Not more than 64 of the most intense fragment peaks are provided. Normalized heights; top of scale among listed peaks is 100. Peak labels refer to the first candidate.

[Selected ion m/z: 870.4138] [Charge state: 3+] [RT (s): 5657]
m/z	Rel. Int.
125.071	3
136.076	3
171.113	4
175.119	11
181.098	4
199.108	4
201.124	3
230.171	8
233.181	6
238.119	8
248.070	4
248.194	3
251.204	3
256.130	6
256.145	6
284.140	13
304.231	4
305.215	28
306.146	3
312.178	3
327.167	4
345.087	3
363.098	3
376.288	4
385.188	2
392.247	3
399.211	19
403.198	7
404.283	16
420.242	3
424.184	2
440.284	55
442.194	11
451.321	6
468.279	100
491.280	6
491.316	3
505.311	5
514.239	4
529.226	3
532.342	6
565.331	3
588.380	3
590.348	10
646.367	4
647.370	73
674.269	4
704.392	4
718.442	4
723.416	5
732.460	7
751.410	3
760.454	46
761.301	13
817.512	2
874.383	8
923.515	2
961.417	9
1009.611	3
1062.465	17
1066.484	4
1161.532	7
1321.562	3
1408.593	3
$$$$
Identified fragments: 175.119: y1+ | 238.119: internal-PTG-H2O | 256.130: internal-PTG | 305.215: tag ion | 312.178: y2+ | 327.167: internal-PTGA | 345.087: internal-DSC(cam)-H2O | 363.098: internal-DSC(cam) | 376.288: a1+ | 399.211: y3+ | 404.283: b1+ | 442.194: internal-PTGAD | 514.239: y4+ | 529.226: internal-PTGADS | 532.342: b2+ | 647.370: b3+ | 674.269: y5+ | 732.460: a4+ | 760.454: b4+ | 761.301: y6+ | 874.383: y7+ | 961.417: y8+ | 1062.465: y9+ | 1161.532: y10+ | 1321.562: y11+ | 1408.593: y12+
Best candidate: (tmtpro)-VQDIPTGADSC(cam)VTSLSC(cam)DSHR
How sure: 99%
Modified residues: a TMTpro tag on the N-terminus, carbamidomethylation on C11 and carbamidomethylation on C17
Calculated mass: 2608.2182 Da
Mass error: +0.5 ppm
Explained intensity: 51%
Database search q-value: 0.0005
Stretches of unproven order: P5-D9

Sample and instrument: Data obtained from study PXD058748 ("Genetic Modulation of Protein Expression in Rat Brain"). In terms of species, the sample is from Rattus norvegicus. Enzyme: trypsin. Mass spectrometer Orbitrap Fusion, fragmentation HCD.